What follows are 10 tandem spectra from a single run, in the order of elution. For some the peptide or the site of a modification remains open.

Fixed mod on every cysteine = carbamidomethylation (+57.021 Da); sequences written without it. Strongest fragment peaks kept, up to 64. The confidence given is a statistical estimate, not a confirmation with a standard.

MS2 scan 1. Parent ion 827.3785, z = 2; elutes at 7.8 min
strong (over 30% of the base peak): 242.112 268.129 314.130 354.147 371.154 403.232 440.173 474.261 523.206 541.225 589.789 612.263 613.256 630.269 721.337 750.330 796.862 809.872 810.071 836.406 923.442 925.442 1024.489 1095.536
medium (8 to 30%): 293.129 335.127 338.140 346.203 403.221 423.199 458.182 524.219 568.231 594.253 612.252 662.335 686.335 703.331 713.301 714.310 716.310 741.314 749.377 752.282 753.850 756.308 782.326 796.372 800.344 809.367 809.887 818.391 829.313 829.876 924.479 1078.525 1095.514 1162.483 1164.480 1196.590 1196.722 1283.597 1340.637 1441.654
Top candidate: (+26.02)-EGTGSTATSSSSTAGAAGK [high, 90%]
Fragment matches: y10 (836.406), y11 (923.442), y12 (1024.489), y13 (1095.536), b7 (630.269), b3 (314.130), y17^2 (721.337), b4 (371.154), b6-H2O (541.225), y5 (403.232), y6 (474.261), y14-H2O^2 (589.789), b5-H2O (440.173), b7-H2O (612.263), b9-H2O (800.344), y8 (662.335), y14 (1196.590), y16 (1340.637), y15 (1283.597), parent-H2O^2 (818.391), y9 (749.377), y4 (346.203), b8-H2O (713.301), b13-H2O (1162.483), b5 (458.182), y17 (1441.654)

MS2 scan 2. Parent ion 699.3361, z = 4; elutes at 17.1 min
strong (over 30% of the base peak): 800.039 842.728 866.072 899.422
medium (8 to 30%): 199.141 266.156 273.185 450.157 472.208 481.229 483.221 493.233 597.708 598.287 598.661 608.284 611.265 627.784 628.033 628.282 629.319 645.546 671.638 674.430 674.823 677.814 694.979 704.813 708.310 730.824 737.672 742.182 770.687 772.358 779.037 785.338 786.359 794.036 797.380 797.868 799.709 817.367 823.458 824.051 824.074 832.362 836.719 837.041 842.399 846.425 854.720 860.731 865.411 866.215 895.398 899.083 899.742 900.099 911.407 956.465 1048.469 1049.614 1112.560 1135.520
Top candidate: VVAQSSQEVHHAHCLHQAFCALHK [moderate, 65%]
Fragment matches: y22^3 (866.072), b21^3 (800.039), y23^3 M+1 (899.422), y20^3 (799.709), y7 (846.425), y19^3 (770.687), b15^2 (842.399), y23^3 (899.083), y14^2 (865.411), internal HHAH (483.221), b2 (199.141)

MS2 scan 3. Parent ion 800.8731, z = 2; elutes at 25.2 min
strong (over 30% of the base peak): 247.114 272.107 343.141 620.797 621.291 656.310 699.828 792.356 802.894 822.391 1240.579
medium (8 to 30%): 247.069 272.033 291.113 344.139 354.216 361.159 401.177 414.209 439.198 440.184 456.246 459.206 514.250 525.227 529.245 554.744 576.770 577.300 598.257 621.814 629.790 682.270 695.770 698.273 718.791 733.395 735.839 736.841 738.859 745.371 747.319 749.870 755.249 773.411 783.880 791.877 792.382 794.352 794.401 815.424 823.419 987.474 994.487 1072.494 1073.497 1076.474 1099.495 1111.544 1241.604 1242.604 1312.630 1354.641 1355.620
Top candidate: MASAPASYGSTTTKPM [high, 85%]
Fragment matches: y12^2 (620.797), b3-H2O (272.107), y12 (1240.579), b4-H2O (343.141), y14^2 (699.828), parent-NH3^2 (792.356), y8 (822.391), y2 (247.114), y13^2 (656.310), parent-H2O^2 M+1 (792.382), y5 (577.300), b6 (529.245), b7-H2O (598.257), parent-H2O^2 (791.877), b4 (361.159), y10 (1072.494), b14 (1354.641)

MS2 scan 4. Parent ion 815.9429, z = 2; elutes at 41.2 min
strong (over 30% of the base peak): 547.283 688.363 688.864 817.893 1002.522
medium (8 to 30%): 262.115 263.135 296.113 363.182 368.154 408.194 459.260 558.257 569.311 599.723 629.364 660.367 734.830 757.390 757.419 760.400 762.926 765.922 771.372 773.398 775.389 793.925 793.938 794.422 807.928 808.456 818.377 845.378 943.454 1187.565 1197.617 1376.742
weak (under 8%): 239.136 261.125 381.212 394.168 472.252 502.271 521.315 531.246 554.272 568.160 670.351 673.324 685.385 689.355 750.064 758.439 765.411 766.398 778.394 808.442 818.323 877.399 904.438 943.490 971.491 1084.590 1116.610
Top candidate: no reliable match

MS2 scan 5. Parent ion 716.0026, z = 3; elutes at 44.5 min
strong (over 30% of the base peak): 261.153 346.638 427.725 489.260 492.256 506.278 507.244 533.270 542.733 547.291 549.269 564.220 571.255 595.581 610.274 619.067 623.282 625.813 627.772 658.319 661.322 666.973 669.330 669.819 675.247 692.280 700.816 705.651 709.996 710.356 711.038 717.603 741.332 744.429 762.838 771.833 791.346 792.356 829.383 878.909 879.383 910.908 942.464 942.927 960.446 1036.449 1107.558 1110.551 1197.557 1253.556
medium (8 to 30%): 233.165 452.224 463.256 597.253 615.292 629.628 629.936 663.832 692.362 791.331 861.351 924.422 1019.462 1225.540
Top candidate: LDVYLSHNPAGTSVQNM(+15.99)FH [high, 90%]
Fragment matches: y4 (564.220), y5 (692.280), b8 (942.464), parent-H2O^3 (709.996), y9 (1036.449), b13-NH3^2 (669.819), b10 (1110.551), y14^2 (771.833), y5-NH3 (675.247), b12-H2O^2 (625.813), b13-H2O^2 (669.330), y6 (791.346), y14-H2O^2 (762.838), y7-NH3 (861.351), internal VYLS (463.256), internal LSHN (452.224)

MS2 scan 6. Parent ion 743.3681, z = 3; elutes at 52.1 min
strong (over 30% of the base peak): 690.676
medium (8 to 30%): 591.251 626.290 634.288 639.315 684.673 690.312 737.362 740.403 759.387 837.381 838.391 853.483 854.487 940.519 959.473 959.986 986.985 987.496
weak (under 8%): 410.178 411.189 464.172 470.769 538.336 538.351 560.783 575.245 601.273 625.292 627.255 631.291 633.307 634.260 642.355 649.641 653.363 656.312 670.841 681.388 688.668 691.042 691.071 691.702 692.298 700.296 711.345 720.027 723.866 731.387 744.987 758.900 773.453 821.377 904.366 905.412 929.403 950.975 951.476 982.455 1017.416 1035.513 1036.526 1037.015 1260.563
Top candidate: ASPGPSSQAYDNLSLSDHLLR [high, 90%]
Fragment matches: y19^3 (690.676), y8 (940.519), y6 (740.403), y18^2 (986.985), parent-H2O^3 (737.362), y7 M+1 (854.487), y7 (853.483), y4 (538.351), y5 (653.363), y13^2 (758.900), b10-NH3 (929.403), y19^2 (1035.513), b18-H2O^2 (905.412), y8^2 (470.769)

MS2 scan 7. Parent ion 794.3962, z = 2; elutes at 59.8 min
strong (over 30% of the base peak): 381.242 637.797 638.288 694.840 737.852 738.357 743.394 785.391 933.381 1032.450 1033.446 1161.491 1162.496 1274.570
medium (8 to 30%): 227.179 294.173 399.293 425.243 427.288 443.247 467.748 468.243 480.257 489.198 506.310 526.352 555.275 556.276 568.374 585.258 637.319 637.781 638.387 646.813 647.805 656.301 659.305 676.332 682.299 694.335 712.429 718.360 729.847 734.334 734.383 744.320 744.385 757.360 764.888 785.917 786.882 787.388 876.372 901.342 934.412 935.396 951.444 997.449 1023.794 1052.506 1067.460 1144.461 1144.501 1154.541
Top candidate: unidentified

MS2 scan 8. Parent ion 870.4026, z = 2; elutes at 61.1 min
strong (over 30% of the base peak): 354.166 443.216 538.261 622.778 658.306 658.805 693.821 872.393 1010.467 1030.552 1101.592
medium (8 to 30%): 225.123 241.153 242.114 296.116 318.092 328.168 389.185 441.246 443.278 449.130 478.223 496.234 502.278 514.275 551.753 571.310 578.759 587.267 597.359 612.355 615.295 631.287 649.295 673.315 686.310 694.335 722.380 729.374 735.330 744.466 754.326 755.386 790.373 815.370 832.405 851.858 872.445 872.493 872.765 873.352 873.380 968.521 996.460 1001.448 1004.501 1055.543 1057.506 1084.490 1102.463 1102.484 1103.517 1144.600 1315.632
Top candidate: ATLDVDEAGTEAAAATSF [high, 85%]
Fragment matches: b9 (872.393), y3 (354.166), b11 (1102.484), b11-H2O (1084.490), b8 (815.370), b6 (615.295), y5 (496.234), y11 (996.460), y5-H2O (478.223)

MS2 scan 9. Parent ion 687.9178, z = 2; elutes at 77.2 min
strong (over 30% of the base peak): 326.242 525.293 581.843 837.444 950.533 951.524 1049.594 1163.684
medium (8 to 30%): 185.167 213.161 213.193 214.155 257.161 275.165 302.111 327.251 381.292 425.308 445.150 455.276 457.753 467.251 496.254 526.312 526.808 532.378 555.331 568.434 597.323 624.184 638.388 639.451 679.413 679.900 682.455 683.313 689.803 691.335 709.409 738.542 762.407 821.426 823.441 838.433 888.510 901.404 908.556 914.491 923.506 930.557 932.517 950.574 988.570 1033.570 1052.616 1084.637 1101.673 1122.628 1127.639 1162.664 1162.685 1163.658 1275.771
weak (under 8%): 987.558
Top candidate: VLLVLELQGLQK and a sodium ion in place of a proton (+21.982 Da), position not fixed by the fragments [high, 90%]
Fragment matches: y8 (950.533), b3 (326.242), y9 (1049.594), y7 (837.444), y10^2 (581.843), y9^2 (525.293), b4 (425.308), y10 (1162.685), y11^2 (638.388), a2 (185.167), b2 (213.161), y8-NH3^2 (467.251), y8-H2O (932.517), parent-NH3^2 (679.413), b8 (930.557), y2-H2O (257.161), y11 (1275.771)

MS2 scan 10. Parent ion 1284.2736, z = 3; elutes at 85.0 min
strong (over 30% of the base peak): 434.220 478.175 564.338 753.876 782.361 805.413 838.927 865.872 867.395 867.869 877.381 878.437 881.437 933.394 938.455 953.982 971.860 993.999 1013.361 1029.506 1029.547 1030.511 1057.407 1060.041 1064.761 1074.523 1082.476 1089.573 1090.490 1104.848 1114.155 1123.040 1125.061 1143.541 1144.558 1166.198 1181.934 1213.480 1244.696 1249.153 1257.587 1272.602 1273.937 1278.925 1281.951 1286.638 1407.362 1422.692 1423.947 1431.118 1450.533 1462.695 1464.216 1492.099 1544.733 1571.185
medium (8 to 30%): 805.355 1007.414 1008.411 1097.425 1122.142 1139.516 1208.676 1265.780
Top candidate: SMMQSLSQNPDLAAQMMLNSPLFTANPQLQEQMR [low, 60%]
Fragment matches: b4 (478.175), y3 (434.220), y9 (1143.541), y19^2 (1125.061), y8 (1029.506), y12 (1462.695), y17^2 (993.999), y25^2 (1422.692), b9 M+1 (1008.411), b9 (1007.414)

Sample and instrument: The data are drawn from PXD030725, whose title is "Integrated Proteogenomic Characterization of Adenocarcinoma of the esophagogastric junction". The sample was taken from Homo sapiens. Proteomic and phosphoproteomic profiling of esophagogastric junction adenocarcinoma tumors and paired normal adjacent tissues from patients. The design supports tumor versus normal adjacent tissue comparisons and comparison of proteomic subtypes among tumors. Recorded for this sample: material: esophagogastric junction tissue. The protease used was trypsin. The instrument was autoflex.